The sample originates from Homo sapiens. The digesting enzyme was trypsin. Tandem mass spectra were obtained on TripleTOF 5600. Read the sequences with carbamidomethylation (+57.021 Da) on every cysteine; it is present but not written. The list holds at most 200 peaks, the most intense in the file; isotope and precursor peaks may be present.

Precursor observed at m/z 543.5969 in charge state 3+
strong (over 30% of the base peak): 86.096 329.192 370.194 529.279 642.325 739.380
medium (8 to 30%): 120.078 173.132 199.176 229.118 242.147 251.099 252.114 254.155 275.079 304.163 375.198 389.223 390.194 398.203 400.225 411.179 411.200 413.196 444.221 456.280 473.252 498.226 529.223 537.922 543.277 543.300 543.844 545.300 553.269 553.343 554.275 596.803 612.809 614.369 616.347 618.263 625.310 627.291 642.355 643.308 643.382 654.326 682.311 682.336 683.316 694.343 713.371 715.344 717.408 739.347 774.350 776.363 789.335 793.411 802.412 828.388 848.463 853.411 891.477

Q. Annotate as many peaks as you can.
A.
329.192	y(3) +PGR
444.221	y(4) +D
642.325	y(6) +PT
739.380	y(7) +P
370.194	y(7)^2
853.411	y(8) +N
242.147	b(2) +IQ
389.223	b(3) +F
545.300	b(5) +VG
616.347	b(6) +A
776.363	b(7) +C
498.226	y(9)-H2O^2
537.922	parent-NH3^3
304.163	FVG internal
86.096	immonium L/I

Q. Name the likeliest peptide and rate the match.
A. IQFVGACNPPTDPGR (99%)

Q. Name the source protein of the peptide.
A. Cytoplasmic dynein 1 heavy chain 1 (DYNC1H1, Q14204), residues 2706 to 2720.

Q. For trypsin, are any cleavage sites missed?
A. Missed cleavages: none.

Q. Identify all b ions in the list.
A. b2, b3, b5, b6 and b7.